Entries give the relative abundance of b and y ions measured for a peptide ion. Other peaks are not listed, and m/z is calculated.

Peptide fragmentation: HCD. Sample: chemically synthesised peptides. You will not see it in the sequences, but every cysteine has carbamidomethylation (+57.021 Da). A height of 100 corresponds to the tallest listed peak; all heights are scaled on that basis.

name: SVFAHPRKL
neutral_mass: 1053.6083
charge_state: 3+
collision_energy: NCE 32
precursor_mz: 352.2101
mz: [132.102, 187.108, 257.179, 260.197, 325.708, 361.227, 416.298, 434.761, 484.295, 513.351, 650.410, 721.447, 868.515]
relInt: [1, 5, 1, 3, 23, 5, 4, 7, 1, 100, 16, 9, 1]
label: ["y1", "b2", "y4^2", "y2", "y5^2", "y6^2", "y3", "y7^2", "y8^2", "y4", "y5", "y6", "y7"]

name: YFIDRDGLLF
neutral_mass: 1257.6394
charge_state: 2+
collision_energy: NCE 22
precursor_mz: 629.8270
mz: [166.086, 279.170, 311.139, 392.254, 424.223, 434.203, 449.276, 474.761, 490.745, 539.250, 547.287, 548.295, 564.303, 695.351, 720.404, 810.378, 835.431, 867.400, 948.515, 980.484, 1093.568, 1095.583]
relInt: [51, 51, 52, 1, 5, 2, 1, 5, 27, 2, 50, 4, 2, 6, 4, 3, 26, 7, 74, 100, 45, 9]
label: ["y1", "y2", "b2", "y3", "b3", "b7^2", "y4", "y8^2", "b8^2", "b4", "b9^2", "y9^2", "y5", "b5", "y6", "b6", "y7", "b7", "y8", "b8", "b9", "y9"]

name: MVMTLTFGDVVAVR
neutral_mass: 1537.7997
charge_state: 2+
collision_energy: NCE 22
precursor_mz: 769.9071
mz: [175.119, 231.116, 274.187, 345.224, 358.208, 362.157, 444.293, 463.204, 543.361, 576.288, 589.332, 654.853, 658.388, 677.336, 704.387, 715.410, 824.404, 862.478, 963.526, 996.453, 1076.610, 1095.521, 1177.658, 1194.590, 1308.698]
relInt: [15, 31, 8, 20, 9, 12, 10, 23, 6, 20, 2, 21, 8, 13, 2, 65, 6, 54, 100, 3, 25, 2, 27, 3, 17]
label: ["y1", "b2", "y2", "y3", "y7^2", "b3", "y4", "b4", "y5", "b5", "y11^2", "y12^2", "y6", "b6", "y13^2", "y7", "b7", "y8", "y9", "b9", "y10", "b10", "y11", "b11", "y12"]

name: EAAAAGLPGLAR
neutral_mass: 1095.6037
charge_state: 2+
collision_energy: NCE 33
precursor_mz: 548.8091
mz: [175.119, 201.087, 246.156, 272.124, 313.703, 342.214, 343.161, 359.240, 377.732, 414.198, 416.262, 471.220, 513.314, 584.304, 626.398, 683.420, 754.457, 825.494, 896.531, 967.568]
relInt: [8, 28, 3, 31, 1, 1, 13, 1, 1, 3, 4, 4, 100, 1, 11, 82, 60, 30, 17, 1]
label: ["y1", "b2", "y2", "b3", "y6^2", "y7^2", "b4", "y3", "y8^2", "b5", "y4", "b6", "y5", "b7", "y6", "y7", "y8", "y9", "y10", "y11"]

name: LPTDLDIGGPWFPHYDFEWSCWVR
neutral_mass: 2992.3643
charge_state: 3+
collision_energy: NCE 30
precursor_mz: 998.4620
mz: [175.119, 211.144, 427.219, 655.330, 792.838, 841.364, 893.409, 914.899, 1056.465, 1084.975, 1113.486, 1169.520, 1170.028, 1227.542, 1284.084, 1284.547, 1341.597, 1392.121, 1447.610, 1681.722]
relInt: [28, 20, 35, 53, 15, 84, 13, 37, 34, 31, 100, 28, 64, 13, 17, 58, 42, 35, 33, 47]
label: ["y1", "b2", "b4", "b6", "y11^2", "y12^2", "y6", "y13^2", "y15^2", "y16^2", "y17^2", "y8", "y18^2", "y19^2", "y20^2", "y9", "y21^2", "y22^2", "y10", "y12"]